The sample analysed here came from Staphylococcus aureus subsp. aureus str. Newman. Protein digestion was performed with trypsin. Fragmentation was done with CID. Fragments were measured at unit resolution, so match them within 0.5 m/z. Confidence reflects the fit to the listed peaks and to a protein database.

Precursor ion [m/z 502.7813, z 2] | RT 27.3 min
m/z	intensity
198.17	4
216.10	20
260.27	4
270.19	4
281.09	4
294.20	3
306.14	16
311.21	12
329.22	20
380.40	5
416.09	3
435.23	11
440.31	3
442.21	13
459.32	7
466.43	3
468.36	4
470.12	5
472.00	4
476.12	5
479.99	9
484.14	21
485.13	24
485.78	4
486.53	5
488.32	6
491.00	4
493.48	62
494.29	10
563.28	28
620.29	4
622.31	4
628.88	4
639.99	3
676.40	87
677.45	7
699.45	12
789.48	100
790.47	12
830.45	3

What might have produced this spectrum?
1. SKIIQEMR	secure, 99%

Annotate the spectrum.
b2-H2O	198.17
b2	216.10
y2	306.14
b3-H2O	311.21
b3	329.22
y3	435.23
b4	442.21
y7^2	459.32
prec-H2O^2	493.48
y4	563.28
y5	676.40
y5 iso1	677.45
b6	699.45
y6	789.48
y6 iso1	790.47
b7	830.45

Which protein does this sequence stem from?
Lysine--tRNA ligase (lysS, Q53638), residues 180 to 187; it is shared, with other genes numbering 2.